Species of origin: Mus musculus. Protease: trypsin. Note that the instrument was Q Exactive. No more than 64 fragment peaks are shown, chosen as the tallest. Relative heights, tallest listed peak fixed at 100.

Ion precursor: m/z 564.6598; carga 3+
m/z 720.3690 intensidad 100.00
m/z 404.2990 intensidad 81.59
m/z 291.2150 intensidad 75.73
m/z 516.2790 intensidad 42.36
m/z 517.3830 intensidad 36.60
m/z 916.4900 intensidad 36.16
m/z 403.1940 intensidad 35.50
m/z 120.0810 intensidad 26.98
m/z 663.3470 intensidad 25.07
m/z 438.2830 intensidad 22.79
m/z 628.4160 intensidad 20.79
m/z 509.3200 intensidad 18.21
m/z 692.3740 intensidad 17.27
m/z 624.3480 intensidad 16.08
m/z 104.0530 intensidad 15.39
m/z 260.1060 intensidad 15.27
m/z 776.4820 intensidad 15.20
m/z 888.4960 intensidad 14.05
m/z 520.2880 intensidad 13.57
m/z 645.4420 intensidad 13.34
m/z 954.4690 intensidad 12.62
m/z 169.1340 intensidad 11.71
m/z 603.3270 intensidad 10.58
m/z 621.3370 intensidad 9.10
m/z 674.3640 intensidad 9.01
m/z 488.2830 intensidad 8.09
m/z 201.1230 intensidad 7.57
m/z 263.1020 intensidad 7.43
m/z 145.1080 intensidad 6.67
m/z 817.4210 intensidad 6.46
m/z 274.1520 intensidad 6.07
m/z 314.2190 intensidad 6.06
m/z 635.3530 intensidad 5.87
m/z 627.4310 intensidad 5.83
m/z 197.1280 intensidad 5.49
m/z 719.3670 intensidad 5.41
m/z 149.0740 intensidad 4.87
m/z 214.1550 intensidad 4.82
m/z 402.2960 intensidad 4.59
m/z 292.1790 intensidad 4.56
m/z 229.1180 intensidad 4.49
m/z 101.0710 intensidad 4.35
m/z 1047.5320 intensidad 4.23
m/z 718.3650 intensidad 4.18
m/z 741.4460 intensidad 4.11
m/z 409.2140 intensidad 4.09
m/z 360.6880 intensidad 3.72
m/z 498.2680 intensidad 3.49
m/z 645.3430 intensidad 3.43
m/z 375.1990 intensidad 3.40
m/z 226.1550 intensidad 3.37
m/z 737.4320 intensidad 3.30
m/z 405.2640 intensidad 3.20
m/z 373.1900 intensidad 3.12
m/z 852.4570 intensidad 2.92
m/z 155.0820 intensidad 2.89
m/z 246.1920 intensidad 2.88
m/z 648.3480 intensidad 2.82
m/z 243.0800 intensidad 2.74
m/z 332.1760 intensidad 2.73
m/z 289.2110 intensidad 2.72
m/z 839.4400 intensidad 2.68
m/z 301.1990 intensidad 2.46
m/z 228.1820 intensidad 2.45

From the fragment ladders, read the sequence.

With m/z 564.6598 and charge 3+, the precursor has a neutral mass of 1690.958 Da.

The y series is read from the C-terminus and starts from water plus a proton (19.018):
y1 291.2150: +272.1972 = K(+144.10)
y2 404.2990: +113.0840 = L/I
y3 517.3830: +113.0840 = L/I
y4 645.4420: +128.0590 = Q
y5 776.4820: +131.0400 = M
Whole peptide (MH+) minus the last y ion: 915.48 = an open gap

b series, read from the N-terminus, starting from a proton (1.007):
b1 274.1520: +273.1447 = E with the terminal +144.10
b2 403.1940: +129.0420 = E
b3 516.2790: +113.0850 = L/I
b4 663.3470: +147.0680 = F
b5 720.3690: +57.0220 = G
b6 817.4210: +97.0520 = P
b7 916.4900: +99.0690 = V
b8 1047.5320: +131.0420 = M

For the matched peptide, [iTRAQ4plex]-EEIFGPVMQILK[iTRAQ4plex], the calculated mass is 1690.957 Da. The ladders do not distinguish L from I.

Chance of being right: 0.99
Peak labels: 101.0710: Imm-Q, 104.0530: Imm-M, 120.0810: Imm-F, 145.1080: cleaved tag, 155.0820: internal GP, 169.1340: internal PV-CO, 197.1280: internal PV, 260.1060: internal MQ, 274.1520: b_1, 291.2150: y_1, 373.1900: internal MQI, 375.1990: a_2, 403.1940: b_2, 404.2990: y_2, 438.2830: y_6^2+, 488.2830: a_3, 498.2680: b_3-H2O, 516.2790: b_3, 517.3830: y_3, 627.4310: y_4-H2O, 628.4160: y_4-NH3, 635.3530: a_4, 645.3430: b_4-H2O, 645.4420: y_4, 663.3470: b_4, 692.3740: a_5, 720.3690: b_5, 776.4820: y_5, 817.4210: b_6, 888.4960: a_7, 916.4900: b_7, 1047.5320: b_8